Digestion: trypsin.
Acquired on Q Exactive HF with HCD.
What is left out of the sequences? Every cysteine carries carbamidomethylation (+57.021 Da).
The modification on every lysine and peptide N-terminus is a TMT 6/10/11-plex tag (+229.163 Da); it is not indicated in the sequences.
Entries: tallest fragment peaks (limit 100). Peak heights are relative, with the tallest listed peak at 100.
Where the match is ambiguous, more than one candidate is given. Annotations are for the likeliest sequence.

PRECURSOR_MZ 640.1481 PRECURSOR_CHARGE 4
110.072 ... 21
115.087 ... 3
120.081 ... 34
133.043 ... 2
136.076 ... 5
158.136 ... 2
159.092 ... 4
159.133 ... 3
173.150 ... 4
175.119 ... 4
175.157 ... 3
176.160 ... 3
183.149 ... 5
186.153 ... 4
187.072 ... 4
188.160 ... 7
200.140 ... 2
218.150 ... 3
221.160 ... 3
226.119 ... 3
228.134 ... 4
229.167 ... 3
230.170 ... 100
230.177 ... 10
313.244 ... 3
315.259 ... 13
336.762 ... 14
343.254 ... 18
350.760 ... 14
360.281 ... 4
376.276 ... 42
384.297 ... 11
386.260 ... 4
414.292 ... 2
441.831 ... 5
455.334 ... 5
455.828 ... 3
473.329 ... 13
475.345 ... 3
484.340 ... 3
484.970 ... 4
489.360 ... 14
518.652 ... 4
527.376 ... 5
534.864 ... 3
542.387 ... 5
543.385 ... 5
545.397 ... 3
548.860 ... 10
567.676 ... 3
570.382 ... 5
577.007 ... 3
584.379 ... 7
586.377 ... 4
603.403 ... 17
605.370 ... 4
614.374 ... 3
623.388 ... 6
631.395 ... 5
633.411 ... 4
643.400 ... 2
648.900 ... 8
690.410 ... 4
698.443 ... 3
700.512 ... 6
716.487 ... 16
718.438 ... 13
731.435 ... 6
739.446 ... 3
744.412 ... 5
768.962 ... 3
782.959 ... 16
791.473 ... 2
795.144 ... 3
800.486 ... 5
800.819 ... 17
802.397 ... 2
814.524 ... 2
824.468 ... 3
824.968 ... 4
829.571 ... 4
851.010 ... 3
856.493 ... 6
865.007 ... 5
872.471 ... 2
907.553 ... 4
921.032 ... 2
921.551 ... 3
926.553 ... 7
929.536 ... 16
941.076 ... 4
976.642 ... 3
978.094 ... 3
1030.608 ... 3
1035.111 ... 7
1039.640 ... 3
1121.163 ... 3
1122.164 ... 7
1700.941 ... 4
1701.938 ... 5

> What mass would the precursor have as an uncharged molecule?
2556.563 Da, obtained as 4 × (m/z − 1.00728).

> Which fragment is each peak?
376.276 y1, 489.360 y2, 603.403 y3, 716.487 y4, 829.571 y5, 976.642 y6, 631.395 y8++, 731.435 y10++, 824.468 y12++, 929.536 y14++, 343.254 b1, 700.512 b2, 350.760 b2++, 455.828 b4++, 484.340 b5++, 548.860 b6++, 584.379 b7++, 648.900 b8++, 484.970 b9+++, 791.473 b10++, 865.007 b11++, 577.007 b11+++, 921.551 b12++, 978.094 b13++, 1035.111 b14++, 690.410 b14+++, 586.377 y3-NH3, 718.438 b9-NH3++, 782.959 b10-NH3++, 856.493 b11-NH3++, 315.259 a1, 187.072 int(GE), 200.140 int(LN-CO), 228.134 int(LN), 120.081 imm F, 230.170 intact tag, 824.968 y12++ isotope

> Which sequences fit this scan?
  LKPLGEAEREFILNLK (prob. 99%)

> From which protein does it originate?
Neurolysin, mitochondrial (NLN, Q9BYT8), residues 326 to 341.

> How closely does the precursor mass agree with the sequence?
The calculated value is m/z 640.1476, and the resulting error is +0.8 ppm.

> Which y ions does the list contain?
y1, y2, y3, y4, y5, y6, y8, y10, y12 and y14.

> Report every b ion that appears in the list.
b1, b2, b4, b5, b6, b7, b8, b9, b10, b11, b12, b13 and b14.